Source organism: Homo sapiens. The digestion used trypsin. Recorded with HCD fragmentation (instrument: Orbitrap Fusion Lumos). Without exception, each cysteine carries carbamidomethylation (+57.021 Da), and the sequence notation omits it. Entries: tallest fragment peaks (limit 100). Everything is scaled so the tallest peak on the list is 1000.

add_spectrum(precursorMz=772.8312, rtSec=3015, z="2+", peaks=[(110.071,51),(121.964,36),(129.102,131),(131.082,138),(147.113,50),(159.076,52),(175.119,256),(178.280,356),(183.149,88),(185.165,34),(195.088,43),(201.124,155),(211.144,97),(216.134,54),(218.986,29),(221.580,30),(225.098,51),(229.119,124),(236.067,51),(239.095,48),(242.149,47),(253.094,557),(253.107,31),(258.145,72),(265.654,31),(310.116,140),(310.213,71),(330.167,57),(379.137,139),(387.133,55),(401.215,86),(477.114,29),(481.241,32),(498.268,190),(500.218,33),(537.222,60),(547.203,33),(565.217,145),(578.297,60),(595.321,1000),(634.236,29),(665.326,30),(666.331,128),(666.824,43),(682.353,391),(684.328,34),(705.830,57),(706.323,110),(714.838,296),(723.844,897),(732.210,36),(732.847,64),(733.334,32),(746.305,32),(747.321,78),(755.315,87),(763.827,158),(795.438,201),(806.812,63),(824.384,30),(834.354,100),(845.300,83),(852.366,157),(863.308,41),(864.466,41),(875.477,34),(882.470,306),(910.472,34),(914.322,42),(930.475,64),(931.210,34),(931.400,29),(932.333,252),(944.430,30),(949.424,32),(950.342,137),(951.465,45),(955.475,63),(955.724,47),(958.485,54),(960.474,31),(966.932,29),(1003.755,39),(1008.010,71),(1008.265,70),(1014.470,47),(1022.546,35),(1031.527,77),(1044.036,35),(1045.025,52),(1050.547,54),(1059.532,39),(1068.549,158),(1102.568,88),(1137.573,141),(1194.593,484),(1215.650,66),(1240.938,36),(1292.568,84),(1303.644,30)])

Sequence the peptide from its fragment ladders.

With m/z 772.8312 and charge 2+, the precursor has a neutral mass of 1543.648 Da.

Starting from water plus a proton (19.018), the y series reads from the C-terminus:
y1 175.119: +156.101 = R
y3 401.215: +226.096 = a gap that may be E + P (this step gives no order)
y4 498.268: +97.053 = P
y5 595.321: +97.053 = P
y6 682.353: +87.032 = S
y7 795.438: +113.085 = L/I
y8 882.470: +87.032 = S
y9 1068.549: +186.079 = W
y(n) 1292.568: +224.019 = an unresolved gap
Remaining mass between the last y ion and MH+: 252.09 = a gap that may be D + H (this step gives no order)

b series, read from the N-terminus, starting from a proton (1.007):
b2 253.094: +252.087 = a gap that may be D + H (this step gives no order)
b3 310.116: +57.022 = G
b4 477.114: +166.998 = S(+79.97)
b(n) 863.308: +386.194 = an unresolved gap
b(n) 950.342: +87.034 = S

That gives [252.087]GS(ph)WSLSPP[226.096]R; these steps do not settle the rest. L = Leu or Ile.

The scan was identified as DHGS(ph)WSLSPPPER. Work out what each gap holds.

- DH: calculated 252.086, observed 252.087
- PE: calculated 226.095, observed 226.096
Its calculated mass is 1543.646 Da, and the precursor gives 1543.648.

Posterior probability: 0.99
Peak assignments:
- imm. H, 110.071
- y1, 175.119
- int HG, 195.088
- int SL, 201.124
- a2, 225.098
- b2, 253.094
- b3, 310.116
- b4-98, 379.137
- y3, 401.215
- b4, 477.114
- y4-17, 481.241
- y4, 498.268
- b5-98, 565.217
- y5-17, 578.297
- y5, 595.321
- y6-17, 665.326
- y12-98^2, 666.331
- y6, 682.353
- p-98^2, 723.844
- b6-18, 732.210
- p-18^2, 763.827
- y7, 795.438
- b7-18, 845.300
- b8-98, 852.366
- b7, 863.308
- y8-18, 864.466
- y8, 882.470
- b8-18, 932.333
- b9-98, 949.424
- b8, 950.342
- y9-18, 1050.547
- y9, 1068.549
- y10-98, 1137.573
- y11-98, 1194.593
- y11, 1292.568